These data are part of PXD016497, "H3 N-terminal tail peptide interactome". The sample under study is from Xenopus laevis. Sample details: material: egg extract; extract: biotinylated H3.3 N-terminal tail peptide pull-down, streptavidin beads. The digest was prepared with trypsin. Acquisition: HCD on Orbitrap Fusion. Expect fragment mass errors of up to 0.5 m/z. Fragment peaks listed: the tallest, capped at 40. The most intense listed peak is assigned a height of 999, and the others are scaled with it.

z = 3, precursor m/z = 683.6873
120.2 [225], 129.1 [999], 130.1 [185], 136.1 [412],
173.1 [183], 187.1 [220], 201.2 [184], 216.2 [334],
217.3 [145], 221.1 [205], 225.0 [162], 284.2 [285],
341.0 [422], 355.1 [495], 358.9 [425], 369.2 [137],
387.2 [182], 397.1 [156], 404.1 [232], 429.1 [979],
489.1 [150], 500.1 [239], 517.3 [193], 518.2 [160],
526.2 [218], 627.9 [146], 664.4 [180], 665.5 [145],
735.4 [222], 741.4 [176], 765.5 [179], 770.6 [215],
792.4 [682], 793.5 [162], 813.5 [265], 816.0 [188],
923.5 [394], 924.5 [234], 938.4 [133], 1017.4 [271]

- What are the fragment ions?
  immonium F 120.2, y1-H2O 129.1, y2-NH3 201.2, b2 216.2, y4-NH3 387.2, y4 404.1, b8(2+) 500.1, y5 517.3, y10(2+) 526.2, y6 664.4, y7 735.4, b6 741.4, y8 792.4, y8 isotope 793.5, y9 923.5, y9 isotope 924.5

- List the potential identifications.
  SKPWIEEQQMGAFLSVAK
Assignment confidence: 99%
Alternative assignments: nothing close

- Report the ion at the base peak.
  It is y1-H2O at m/z 129.1: the last residue (K), charge 1+ after loss of water.

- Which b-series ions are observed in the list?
  b2, b6 and b8.

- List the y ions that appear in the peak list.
  y4, y5, y6, y7, y8, y9 and y10.